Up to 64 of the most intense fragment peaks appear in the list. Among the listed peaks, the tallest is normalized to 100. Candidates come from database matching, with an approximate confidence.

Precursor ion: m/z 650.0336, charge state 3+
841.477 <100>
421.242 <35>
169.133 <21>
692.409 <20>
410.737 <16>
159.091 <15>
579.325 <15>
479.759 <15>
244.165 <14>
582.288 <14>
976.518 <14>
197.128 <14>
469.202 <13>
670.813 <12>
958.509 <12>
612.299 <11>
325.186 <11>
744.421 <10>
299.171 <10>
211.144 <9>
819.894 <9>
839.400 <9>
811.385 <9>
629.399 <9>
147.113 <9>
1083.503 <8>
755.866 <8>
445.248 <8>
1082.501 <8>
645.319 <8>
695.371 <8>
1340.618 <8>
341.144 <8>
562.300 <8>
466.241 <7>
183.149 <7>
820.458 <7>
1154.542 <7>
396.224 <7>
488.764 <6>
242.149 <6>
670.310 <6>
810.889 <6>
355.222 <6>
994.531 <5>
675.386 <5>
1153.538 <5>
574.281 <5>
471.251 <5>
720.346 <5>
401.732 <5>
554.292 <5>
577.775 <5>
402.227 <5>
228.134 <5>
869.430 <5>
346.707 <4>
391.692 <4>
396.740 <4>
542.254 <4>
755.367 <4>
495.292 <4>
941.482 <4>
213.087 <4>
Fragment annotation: 147.11 [y1 +K]; 629.40 [y5]; 744.42 [y6 +D]; 841.48 [y7 +P]; 421.24 [y7(2+)]; 466.24 [b4]; 579.33 [b5 +L]; 692.41 [b6 +L]; 346.71 [b6(2+)]; 410.74 [b7(2+) +Q]; 994.53 [b9 +SS]; 562.30 [b5-NH3]; 675.39 [b6-NH3]; 401.73 [b7-H2O(2+)]; 402.23 [b7-NH3(2+)]; 445.25 [b8-H2O(2+)]; 976.52 [b9-H2O]; 488.76 [b9-H2O(2+)]; 213.09 [int PD]; 242.15 [int LQ]; 341.14 [int PDQ]; 469.20 [int PDQQ]; 582.29 [int PDQQL]; 695.37 [int PDQQLL]
Putative IDs:
- QSHLLLQSSIPDQQLLK (0.50)
- QSHLLLQSSLPDQQLLK (0.50)
Another precursor seems to contribute: IPVQAVWAGWGHASENPK, charge 3, m/z 649.67; its peaks: 211.14 [b2]; 244.17 [y2]; 574.28 [y5]; 645.32 [y6]; 839.40 [y8]; 1082.50 [y10]; 1153.54 [y11]

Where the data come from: Species in the dataset: Homo sapiens and Mus musculus. The peptides result from digestion with trypsin. Analysis was carried out on Q Exactive.